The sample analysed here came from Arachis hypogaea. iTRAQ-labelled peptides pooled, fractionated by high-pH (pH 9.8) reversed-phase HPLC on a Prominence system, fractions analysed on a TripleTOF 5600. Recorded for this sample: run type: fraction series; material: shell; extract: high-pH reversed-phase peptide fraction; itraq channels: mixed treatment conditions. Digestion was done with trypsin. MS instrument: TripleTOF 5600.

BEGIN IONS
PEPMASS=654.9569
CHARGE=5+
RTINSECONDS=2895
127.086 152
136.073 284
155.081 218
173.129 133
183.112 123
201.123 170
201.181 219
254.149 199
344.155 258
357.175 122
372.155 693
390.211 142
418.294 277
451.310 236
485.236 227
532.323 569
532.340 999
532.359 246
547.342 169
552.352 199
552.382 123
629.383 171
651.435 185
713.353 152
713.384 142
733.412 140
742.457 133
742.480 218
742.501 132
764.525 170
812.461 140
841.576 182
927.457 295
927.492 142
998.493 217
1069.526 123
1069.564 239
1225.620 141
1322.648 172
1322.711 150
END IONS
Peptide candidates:
#1 (itraq8)-LNPLVSSLSLYDIAGTPGVAADVSHVNTR	probable, 90%
Formula: C137[13C]7H236N39[15N]O46 | Calculated mass: 3269.7563 Da | Precursor error: -2.5 ppm | Matched intensity: 39% | Protein: Malate dehydrogenase (Ahy_A03g014799, A0A445DYK2) | Residues: 55-83 | Protein's organism: Arachis hypogaea | Residues the ladder does not order: V5-T16, G18-V19, D22-V23, S24-V26, N27-R29
Labelled peaks: immonium Y at 136.073; int PGV at 254.149; y10(3+) at 357.175; y3 at 390.211; b1 at 418.294; b2 at 532.340; b3 at 629.383; y6 at 713.353; b4 at 742.480; y8 at 927.457; y9 at 998.493; y10 at 1069.526; y12 at 1225.620; y13 at 1322.648